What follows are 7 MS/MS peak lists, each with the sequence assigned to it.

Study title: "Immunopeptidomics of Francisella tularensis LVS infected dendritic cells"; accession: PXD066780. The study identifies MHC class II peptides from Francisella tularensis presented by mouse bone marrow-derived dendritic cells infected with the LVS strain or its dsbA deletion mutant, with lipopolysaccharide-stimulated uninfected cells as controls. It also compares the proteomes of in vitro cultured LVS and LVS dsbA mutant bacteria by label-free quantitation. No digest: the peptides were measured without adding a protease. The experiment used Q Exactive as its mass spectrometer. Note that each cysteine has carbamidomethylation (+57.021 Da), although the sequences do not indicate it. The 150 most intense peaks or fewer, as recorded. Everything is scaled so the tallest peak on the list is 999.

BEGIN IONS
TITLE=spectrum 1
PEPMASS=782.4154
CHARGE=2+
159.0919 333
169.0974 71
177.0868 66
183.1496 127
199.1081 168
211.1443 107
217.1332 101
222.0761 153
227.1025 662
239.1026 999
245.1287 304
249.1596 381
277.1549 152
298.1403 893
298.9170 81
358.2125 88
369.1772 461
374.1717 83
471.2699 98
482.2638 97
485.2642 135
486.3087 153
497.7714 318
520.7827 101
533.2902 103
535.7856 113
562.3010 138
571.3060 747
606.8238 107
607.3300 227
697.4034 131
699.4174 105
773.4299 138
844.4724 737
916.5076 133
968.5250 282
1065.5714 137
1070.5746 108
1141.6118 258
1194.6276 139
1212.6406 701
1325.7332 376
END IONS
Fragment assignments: y2 +YG = 239.1026; b2 +FP = 245.1287; b3 +I = 358.2125; b4 +K = 486.3087; b6 +WT = 773.4299; b7 +A = 844.4724; b8++ +P = 471.2699; b9 +E = 1070.5746; b9++ = 535.7856; b10 +A = 1141.6118; b10++ = 571.3060; b11 +A = 1212.6406; b11++ = 606.8238; b12 +L = 1325.7332; b10-H2O++ = 562.3010; b11-H2O = 1194.6276; a2 = 217.1332; internal AP = 169.0974; internal PI-CO = 183.1496; internal PE-CO = 199.1081; internal PI = 211.1443; internal PE = 227.1025; internal LY-CO = 249.1596; internal LY = 277.1549; internal APE = 298.1403; internal APEA = 369.1772; internal PEAAL = 482.2638; internal PIKWTA = 697.4034; immonium W = 159.0919
Peptide call: FPIKWTAPEAALYG
Confidence: almost certain, 99%
Precursor mass error: +1.9 ppm | Neutral mass: 1562.816 Da | Order not shown by the fragments: F1-P2, W5-T6, Y13-G14

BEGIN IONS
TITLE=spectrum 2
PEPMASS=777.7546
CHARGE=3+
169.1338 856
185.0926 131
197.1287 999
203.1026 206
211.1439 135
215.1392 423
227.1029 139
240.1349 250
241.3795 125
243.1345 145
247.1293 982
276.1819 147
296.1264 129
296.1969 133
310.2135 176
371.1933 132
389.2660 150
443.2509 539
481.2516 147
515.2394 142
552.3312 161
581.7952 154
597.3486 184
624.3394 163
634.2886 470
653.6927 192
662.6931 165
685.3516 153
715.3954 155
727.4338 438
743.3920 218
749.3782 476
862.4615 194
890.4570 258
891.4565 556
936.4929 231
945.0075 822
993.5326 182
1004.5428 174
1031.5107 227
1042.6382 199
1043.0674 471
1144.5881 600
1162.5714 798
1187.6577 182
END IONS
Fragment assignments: y2 +LD = 247.1293; y4 +PV = 443.2509; b2 +[-17.0265]-QK = 240.1349; b7 = 685.3516; b11 = 1162.5714; b11++ = 581.7952; b18++ = 945.0075; b19++ +P = 993.5326; b20++ +V = 1043.0674; b18-NH3++ = 936.4929; internal LPV = 310.2135
Peptide call: [-17.0265]-QKSSSIASFKDPKISTSLPVLD
Confidence: highly likely, 90%
Precursor mass error: +2.2 ppm | Neutral mass: 2330.242 Da | Order not shown by the fragments: Q1-K2, S3-A7, S8-D11, P12-L18, L21-D22

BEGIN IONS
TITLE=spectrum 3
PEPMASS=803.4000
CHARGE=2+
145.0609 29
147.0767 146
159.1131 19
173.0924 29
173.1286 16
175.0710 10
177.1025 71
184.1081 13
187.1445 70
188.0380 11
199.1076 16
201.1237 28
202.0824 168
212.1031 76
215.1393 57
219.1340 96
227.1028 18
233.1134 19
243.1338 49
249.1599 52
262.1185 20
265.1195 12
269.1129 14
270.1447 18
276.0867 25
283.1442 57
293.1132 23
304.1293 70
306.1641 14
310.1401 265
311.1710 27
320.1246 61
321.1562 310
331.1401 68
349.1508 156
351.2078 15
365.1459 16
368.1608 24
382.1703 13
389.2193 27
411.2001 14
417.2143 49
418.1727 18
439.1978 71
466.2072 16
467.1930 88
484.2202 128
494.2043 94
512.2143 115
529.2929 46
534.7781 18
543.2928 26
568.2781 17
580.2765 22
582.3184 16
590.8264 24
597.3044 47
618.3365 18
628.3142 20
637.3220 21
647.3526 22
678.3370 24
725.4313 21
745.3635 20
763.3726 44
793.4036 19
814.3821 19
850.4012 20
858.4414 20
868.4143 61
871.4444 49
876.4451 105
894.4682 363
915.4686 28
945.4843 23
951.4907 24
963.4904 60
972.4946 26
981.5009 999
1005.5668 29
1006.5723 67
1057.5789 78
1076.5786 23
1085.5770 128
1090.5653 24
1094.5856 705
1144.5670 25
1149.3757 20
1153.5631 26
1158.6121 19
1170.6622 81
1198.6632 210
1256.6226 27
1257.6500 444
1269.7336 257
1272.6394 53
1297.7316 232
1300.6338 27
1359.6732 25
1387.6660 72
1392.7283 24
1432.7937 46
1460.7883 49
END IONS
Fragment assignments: y2 +SL = 219.1340; y3 +S = 306.1641; y8 = 894.4682; y9 +S = 981.5009; y10 +I = 1094.5856; y11 +Y = 1257.6500; b2 +SG = 145.0609; b3 +G = 202.0824; b4 +F = 349.1508; b5 +Y = 512.2143; b11 = 1153.5631; b12 +F = 1300.6338; b13 +S = 1387.6660; y2-H2O = 201.1237; y9-H2O = 963.4904; y10-H2O = 1076.5786; b4-H2O = 331.1401; b5-H2O = 494.2043; b11-H2O++ = 568.2781; a4 = 321.1562; a5 = 484.2202; a12 = 1272.6394; a13 = 1359.6732; internal SS-CO = 147.0767; internal SS = 175.0710; internal GGF = 262.1185; internal GFY = 368.1608
Peptide call: SGGFYISPRSTFSSL
Confidence: almost certain, 99%
Precursor mass error: +1.2 ppm | Neutral mass: 1604.785 Da | Order not shown by the fragments: S1-G2, P8-T11, S14-L15

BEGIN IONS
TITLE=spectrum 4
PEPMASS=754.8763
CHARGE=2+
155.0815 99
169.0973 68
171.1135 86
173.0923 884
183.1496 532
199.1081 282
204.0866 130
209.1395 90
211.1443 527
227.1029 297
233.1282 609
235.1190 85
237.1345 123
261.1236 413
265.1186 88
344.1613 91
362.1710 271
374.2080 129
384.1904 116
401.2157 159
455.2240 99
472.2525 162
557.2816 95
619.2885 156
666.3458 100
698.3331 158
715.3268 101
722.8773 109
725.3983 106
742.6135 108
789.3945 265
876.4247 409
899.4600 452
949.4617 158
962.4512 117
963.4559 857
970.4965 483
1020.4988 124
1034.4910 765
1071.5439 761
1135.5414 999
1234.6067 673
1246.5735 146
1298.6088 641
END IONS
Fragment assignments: y3 +PRE = 401.2157; y4 +A = 472.2525; y5 +M[+15.9949] = 619.2885; y7 +GL = 789.3945; y8 +S = 876.4247; y9 +S = 963.4559; y10 +A = 1034.4910; y11 +T = 1135.5414; y12 +Y = 1298.6088; y13++ +P = 698.3331; b2 +LP = 211.1443; b3 +Y = 374.2080; y3-NH3 = 384.1904; y4-NH3 = 455.2240; y7-CH4SO = 725.3983; y9-CH4SO = 899.4600; y10-CH4SO = 970.4965; y11-CH4SO = 1071.5439; y12-CH4SO = 1234.6067; a2 = 183.1496; precursor-CH4SO++ = 722.8773; internal TA-H2O = 155.0815; internal AP = 169.0973; internal GL = 171.1135; internal TA = 173.0923; internal PY-CO = 233.1282; internal PY = 261.1236; internal YT = 265.1186; internal PYT-H2O = 344.1613; internal PYT = 362.1710
Peptide call: LPYTASSGLM[+15.9949]APRE
Confidence: almost certain, 99%
Precursor mass error: +2.6 ppm | Neutral mass: 1507.738 Da | Order not shown by the fragments: G8-L9, P12-E14

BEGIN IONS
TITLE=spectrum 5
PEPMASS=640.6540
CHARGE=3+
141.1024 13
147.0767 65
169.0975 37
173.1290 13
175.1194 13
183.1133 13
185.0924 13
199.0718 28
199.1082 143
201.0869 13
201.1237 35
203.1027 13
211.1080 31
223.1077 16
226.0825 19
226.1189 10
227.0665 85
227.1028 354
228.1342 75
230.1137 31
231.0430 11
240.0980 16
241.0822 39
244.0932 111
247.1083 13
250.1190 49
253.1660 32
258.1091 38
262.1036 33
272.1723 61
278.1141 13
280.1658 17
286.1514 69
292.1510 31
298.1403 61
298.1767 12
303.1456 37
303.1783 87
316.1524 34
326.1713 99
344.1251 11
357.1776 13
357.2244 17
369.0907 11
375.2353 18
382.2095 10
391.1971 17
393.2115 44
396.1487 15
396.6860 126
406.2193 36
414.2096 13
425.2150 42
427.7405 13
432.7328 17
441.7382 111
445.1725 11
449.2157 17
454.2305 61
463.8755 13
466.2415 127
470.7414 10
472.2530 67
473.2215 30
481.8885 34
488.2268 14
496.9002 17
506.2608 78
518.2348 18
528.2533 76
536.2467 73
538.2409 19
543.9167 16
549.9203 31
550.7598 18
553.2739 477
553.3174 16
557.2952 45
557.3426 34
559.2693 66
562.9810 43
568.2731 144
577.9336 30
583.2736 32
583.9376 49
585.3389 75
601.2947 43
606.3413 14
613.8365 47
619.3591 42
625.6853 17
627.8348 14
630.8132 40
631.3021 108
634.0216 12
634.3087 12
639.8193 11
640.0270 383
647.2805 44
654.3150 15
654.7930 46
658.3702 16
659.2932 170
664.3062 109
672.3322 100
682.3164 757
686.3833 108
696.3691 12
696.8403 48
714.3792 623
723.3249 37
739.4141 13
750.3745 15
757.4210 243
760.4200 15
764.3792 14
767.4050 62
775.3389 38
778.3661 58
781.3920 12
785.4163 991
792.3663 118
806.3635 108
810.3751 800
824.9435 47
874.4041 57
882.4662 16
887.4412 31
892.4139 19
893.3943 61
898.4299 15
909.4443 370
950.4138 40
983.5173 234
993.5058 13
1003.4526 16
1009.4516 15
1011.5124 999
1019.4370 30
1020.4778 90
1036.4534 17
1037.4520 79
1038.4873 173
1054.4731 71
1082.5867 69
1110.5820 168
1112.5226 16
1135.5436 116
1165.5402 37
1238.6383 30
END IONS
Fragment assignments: y1 +Q = 147.0767; y2 +R = 303.1783; y3 +Y = 466.2415; y4 +S = 553.2739; y5 +E = 682.3164; y6 +Q = 810.3751; y7 +V = 909.4443; y8 +E = 1038.4873; y9 +P = 1135.5436; y9++ = 568.2731; b2 +LS = 201.1237; b3 +R = 357.2244; b4 +D = 472.2530; b5 +L = 585.3389; b6 +E = 714.3792; b7 +A = 785.4163; b7++ = 393.2115; b8 +P = 882.4662; b8++ = 441.7382; b9 +E = 1011.5124; b9++ = 506.2608; b10 +V = 1110.5820; b11 +Q = 1238.6383; b15++ = 887.4412; y2-NH3 = 286.1514; y3-NH3 = 449.2157; y4-NH3 = 536.2467; y5-H2O = 664.3062; y6-H2O = 792.3663; y6-H2O++ = 396.6860; y7-NH3 = 892.4139; y8-H2O = 1020.4778; y9-H2O++ = 559.2693; b2-H2O = 183.1133; b6-H2O = 696.3691; b7-H2O = 767.4050; b8-H2O++ = 432.7328; b9-H2O = 993.5058; a2 = 173.1290; a5 = 557.3426; a6 = 686.3833; a7 = 757.4210; a9 = 983.5173; a10 = 1082.5867; internal AP-CO = 141.1024; internal AP = 169.0975; internal PE-CO = 199.1082; internal EA = 201.0869; internal PE = 227.1028; internal VQ = 228.1342; internal QE-CO = 230.1137; internal QE-H2O = 240.0980; internal QE = 258.1091; internal EAP = 298.1403; internal PEV = 326.1713; internal EVQ = 357.1776; internal PEVQ = 454.2305; internal PEVQE = 583.2736
Peptide call: LSRDLEAPEVQESYRQ
Confidence: almost certain, 99%
Precursor mass error: +0.9 ppm | Neutral mass: 1918.940 Da | Order not shown by the fragments: L1-S2

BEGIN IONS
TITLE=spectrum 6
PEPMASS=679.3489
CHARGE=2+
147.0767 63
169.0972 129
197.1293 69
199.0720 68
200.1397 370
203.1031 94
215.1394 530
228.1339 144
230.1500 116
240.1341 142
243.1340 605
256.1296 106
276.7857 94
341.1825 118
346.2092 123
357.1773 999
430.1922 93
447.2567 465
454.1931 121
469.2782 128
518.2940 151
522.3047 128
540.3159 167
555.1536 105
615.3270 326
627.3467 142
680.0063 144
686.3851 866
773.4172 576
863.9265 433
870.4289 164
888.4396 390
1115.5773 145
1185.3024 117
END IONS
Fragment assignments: y1 +Q = 147.0767; y3 +KA = 346.2092; y4 +T = 447.2567; y5 +A = 518.2940; y7 +PA = 686.3851; y8 +S = 773.4172; y9 +D = 888.4396; y11 +NL = 1115.5773; b2 +LE = 243.1340; b3 +N = 357.1773; y9-H2O = 870.4289; a2 = 215.1394; internal PA = 169.0972; internal KA = 200.1397; internal NL = 228.1339; internal TK = 230.1500; internal PAA = 240.1341; internal SPA = 256.1296; internal PAAT = 341.1825; internal NLDS = 430.1922; internal PAATK = 469.2782; internal PAATKA = 540.3159
Peptide call: LENLDSPAATKAQ
Confidence: highly likely, 90%
Precursor mass error: -3.9 ppm | Neutral mass: 1356.683 Da | Order not shown by the fragments: L1-E2, P7-A8, K11-A12

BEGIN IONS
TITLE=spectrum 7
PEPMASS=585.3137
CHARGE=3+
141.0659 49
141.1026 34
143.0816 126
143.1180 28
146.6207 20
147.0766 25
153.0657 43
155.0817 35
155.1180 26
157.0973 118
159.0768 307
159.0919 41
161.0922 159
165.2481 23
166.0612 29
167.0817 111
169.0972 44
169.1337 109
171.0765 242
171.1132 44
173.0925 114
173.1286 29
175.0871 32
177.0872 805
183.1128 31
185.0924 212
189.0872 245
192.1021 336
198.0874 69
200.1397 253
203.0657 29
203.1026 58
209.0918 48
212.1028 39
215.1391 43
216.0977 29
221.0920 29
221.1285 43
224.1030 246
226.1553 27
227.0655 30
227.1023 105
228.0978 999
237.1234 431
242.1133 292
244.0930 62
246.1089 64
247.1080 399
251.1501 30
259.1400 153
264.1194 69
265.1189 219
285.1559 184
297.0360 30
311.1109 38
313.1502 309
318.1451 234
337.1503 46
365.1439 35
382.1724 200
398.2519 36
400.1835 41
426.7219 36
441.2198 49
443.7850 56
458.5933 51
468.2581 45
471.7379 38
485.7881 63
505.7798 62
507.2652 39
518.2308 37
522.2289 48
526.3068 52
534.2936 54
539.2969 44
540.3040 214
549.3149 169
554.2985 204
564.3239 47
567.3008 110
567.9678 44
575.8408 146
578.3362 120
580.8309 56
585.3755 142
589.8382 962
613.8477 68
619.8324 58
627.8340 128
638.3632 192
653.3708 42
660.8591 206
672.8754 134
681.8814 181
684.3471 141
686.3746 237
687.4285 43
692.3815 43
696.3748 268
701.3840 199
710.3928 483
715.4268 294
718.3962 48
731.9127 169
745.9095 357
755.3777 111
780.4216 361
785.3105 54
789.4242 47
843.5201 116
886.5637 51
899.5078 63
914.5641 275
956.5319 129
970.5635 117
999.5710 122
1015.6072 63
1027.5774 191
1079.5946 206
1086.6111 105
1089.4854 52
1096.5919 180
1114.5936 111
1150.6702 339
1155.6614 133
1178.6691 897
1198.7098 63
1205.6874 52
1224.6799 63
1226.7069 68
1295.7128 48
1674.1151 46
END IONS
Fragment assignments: y2 +TG = 177.0872; y3 +S = 264.1194; b2 +YT = 265.1189; b10 = 1079.5946; b10++ = 540.3040; b11 +V = 1178.6691; b11++ = 589.8382; b12++ +P = 638.3632; b13++ +S = 681.8814; b14++ +G = 710.3928; b15++ +A = 745.9095; b16++ +S = 789.4242; y2-H2O = 159.0768; y3-H2O = 246.1089; b2-H2O = 247.1080; b3-H2O = 318.1451; b11-H2O++ = 580.8309; b13-H2O++ = 672.8754; b14-H2O++ = 701.3840; b16-H2O++ = 780.4216; a2 = 237.1234; a11 = 1150.6702; internal SGA-H2O = 198.0874; internal SGA = 216.0977; internal PSG-H2O = 224.1030; internal PSG = 242.1133; internal PSGA = 313.1502; internal RAAV = 398.2519; internal PSGAS = 400.1835
Peptide call: YTAKGLFRAAVPSGASTG
Confidence: highly likely, 90%
Precursor mass error: +1.9 ppm | Neutral mass: 1752.919 Da | Order not shown by the fragments: Y1-T2, A3-A10, T17-G18